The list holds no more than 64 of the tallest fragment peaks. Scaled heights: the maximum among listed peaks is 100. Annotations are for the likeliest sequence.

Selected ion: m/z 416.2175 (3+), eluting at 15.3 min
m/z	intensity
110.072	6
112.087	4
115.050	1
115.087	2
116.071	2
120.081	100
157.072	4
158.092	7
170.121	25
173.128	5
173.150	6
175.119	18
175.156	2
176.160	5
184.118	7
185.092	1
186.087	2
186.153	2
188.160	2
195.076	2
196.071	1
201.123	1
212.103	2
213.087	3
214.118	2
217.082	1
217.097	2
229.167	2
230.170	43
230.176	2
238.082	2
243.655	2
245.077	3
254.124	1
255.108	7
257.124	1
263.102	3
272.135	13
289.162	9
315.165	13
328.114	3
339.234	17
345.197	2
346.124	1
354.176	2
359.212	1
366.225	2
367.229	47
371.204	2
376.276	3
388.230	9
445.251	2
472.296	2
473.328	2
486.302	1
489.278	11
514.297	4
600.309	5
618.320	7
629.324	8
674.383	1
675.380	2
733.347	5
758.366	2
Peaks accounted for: 175.119 y1 +R, 289.162 y2 +N, 388.230 y3 +V, 489.278 y4 +T, 618.320 y5 +E, 733.347 y6 +D, 367.229 b1 +(+229.16)-H, 184.118 b1²⁺, 514.297 b2 +F, 629.324 b3 +D, 315.165 b3²⁺, 758.366 b4 +E, 158.092 y1-NH3, 272.135 y2-NH3, 371.204 y3-NH3, 600.309 y5-H2O, 339.234 a1, 486.302 a2, 173.128 int TV-CO, 201.123 int TV, 214.118 int VN, 217.082 int DE-CO, 245.077 int DE, 263.102 int FD, 328.114 int DET-H2O, 346.124 int DET, 110.072 immonium H, 112.087 immonium R-NH3, 120.081 immonium F, 230.170 cleaved tag
Rank 1: (+229.16)-HFDETVNR
Confidence: 0.99
Mods: a TMT 6/10/11-plex tag on the N-terminus | Monoisotopic mass: 1245.6305 Da | Explained intensity: 78% | Cleavages seen: 7 of 7 | Source protein: Dolichyl-diphosphooligosaccharide--protein glycosyltransferase subunit 1 (RPN1, P04843) | Location: 495-502

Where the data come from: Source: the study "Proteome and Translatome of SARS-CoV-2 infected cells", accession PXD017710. Taxonomy: Homo sapiens. The sample: run type: fraction series; material: cells; fraction: 2. Proteolysis was carried out with trypsin. The fragmentation method was HCD, and the measurements were made on Q Exactive HF.